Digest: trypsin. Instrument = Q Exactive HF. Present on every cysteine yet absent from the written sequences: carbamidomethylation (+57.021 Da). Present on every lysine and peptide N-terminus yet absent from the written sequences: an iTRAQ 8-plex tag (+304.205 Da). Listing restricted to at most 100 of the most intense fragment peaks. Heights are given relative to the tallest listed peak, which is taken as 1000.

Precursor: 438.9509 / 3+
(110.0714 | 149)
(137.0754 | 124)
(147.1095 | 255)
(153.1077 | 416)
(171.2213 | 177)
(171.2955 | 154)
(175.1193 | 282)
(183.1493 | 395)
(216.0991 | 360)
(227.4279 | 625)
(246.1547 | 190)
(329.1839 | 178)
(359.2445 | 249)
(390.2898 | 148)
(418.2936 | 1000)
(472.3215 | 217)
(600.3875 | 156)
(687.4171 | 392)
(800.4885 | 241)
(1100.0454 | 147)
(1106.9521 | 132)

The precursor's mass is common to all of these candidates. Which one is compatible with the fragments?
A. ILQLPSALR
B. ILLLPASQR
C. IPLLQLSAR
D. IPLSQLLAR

Answer: D, IPLSQLLAR.

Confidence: 99%
Ions assigned:
175.12: y1
246.15: y2
359.24: y3
472.32: y4
600.39: y5
687.42: y6
800.49: y7
418.29: b1
216.10: int SQ
329.18: int LSQ